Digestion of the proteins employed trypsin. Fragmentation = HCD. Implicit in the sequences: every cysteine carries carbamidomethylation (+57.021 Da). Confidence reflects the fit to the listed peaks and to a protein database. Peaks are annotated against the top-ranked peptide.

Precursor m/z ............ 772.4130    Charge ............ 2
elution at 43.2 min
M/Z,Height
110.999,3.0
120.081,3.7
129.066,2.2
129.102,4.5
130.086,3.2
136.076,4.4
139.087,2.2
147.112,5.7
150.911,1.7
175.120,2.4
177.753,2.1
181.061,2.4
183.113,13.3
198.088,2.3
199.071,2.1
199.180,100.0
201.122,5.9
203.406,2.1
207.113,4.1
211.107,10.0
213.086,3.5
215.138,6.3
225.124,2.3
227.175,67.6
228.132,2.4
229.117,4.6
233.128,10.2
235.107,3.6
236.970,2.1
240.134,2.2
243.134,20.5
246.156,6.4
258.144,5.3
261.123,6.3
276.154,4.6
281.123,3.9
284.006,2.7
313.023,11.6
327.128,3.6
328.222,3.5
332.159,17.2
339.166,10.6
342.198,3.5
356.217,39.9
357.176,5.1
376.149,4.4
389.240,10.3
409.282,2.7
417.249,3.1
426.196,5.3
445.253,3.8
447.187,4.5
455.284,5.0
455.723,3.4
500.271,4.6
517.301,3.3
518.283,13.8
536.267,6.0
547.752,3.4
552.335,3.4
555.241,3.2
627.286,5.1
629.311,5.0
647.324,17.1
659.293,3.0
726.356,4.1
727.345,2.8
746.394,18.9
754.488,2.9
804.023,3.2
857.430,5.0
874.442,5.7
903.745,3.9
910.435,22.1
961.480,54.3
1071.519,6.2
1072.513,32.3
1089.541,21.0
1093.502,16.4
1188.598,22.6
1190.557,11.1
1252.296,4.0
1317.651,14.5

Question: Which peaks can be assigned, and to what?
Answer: y1 at 147.112, y2 at 276.154, y3 at 389.240, y4 at 518.283, y5 at 647.324, y6 at 746.394, y7 at 874.442, y8 at 961.480, y9 at 1089.541, y10 at 1188.598, y11 at 1317.651, b2 at 227.175, b3 at 356.217, b4 at 455.284, y1-H2O at 129.102, y1-NH3 at 130.086, y2-H2O at 258.144, y4-H2O at 500.271, y5-H2O at 629.311, y7-NH3 at 857.430, y9-H2O at 1071.519, y9-NH3 at 1072.513, y9-H2O(2+) at 536.267, a2 at 199.180, a3 at 328.222, int EV-CO at 201.122, int EV-H2O at 211.107, int LE-CO at 215.138, int LE-H2O at 225.124, int VQ at 228.132, int EV at 229.117, int LE at 243.134, int EVQ-H2O at 339.166, int EVQ at 357.176

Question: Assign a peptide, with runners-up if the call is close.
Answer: LLEVQSQVEELQ[+0.9840]K 99%

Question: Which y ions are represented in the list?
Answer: y1, y2, y3, y4, y5, y6, y7, y8, y9, y10 and y11.